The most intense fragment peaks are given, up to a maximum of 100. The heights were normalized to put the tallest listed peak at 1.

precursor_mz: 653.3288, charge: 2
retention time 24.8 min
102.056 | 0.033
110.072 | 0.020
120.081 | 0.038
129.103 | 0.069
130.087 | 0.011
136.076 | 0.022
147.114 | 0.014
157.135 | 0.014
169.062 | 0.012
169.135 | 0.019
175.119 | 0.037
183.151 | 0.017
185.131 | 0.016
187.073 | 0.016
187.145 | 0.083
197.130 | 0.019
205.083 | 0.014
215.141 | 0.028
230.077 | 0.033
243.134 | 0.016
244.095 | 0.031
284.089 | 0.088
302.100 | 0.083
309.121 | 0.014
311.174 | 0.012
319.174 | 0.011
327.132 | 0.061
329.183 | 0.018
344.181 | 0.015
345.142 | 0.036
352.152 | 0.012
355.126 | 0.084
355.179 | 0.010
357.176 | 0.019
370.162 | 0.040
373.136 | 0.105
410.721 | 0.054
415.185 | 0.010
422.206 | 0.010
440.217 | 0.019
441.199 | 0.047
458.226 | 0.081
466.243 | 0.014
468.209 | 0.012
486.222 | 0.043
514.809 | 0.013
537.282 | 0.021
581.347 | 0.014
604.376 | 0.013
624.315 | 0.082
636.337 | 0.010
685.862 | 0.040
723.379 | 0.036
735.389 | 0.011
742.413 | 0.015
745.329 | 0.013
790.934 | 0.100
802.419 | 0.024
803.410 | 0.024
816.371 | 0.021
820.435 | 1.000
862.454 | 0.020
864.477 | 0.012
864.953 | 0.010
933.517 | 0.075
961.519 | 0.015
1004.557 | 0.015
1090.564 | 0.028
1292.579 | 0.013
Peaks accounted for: {"175.119": "y1", "319.174": "y3", "466.243": "y4", "537.282": "y5", "624.315": "y6", "723.379": "y7", "820.435": "y8", "410.721": "y8++", "933.517": "y9", "1004.557": "y10", "187.073": "b2", "302.100": "b3", "373.136": "b4", "486.222": "b5", "802.419": "y8-H2O", "803.410": "y8-NH3", "169.062": "b2-H2O", "284.089": "b3-H2O", "355.126": "b4-H2O", "468.209": "b5-H2O", "102.056": "a1", "345.142": "a4", "458.226": "a5", "157.135": "internal-AL-CO", "169.135": "internal-PV-CO", "185.131": "internal-AL", "197.130": "internal-PV", "244.095": "internal-GDA", "357.176": "internal-GDAL", "120.081": "immonium F"}
Rank 1: EGDALPVSAFSGR 99%
PTMs: none
Elemental formula: C56H88N16O20
Explained intensity: 69%
Precursor neutral mass: 1304.643 Da

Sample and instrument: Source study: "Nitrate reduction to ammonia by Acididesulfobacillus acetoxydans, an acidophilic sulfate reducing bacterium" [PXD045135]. Organism: Acididesulfobacillus acetoxydans. The digest was prepared with trypsin. Run on Orbitrap Exploris 480, fragmented with HCD.